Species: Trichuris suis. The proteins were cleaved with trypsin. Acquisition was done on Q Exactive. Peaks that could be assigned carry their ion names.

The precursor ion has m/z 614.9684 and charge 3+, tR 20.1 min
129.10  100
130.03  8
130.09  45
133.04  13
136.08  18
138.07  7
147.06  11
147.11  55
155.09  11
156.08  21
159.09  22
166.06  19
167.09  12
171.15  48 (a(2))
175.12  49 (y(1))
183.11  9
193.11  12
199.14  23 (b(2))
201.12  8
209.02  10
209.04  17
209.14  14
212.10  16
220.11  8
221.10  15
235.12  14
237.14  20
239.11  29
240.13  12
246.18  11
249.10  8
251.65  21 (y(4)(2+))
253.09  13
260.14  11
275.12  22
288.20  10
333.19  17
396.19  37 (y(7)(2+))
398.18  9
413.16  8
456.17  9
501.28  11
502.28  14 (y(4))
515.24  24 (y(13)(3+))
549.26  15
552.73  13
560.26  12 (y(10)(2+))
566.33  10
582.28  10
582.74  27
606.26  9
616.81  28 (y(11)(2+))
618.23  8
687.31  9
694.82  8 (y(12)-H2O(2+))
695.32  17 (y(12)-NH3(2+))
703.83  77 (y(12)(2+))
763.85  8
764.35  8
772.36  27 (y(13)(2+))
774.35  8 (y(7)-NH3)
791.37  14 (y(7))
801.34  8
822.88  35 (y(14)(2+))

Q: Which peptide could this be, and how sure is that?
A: VVTHC(+71.04)IVNDSSDNGRR 90%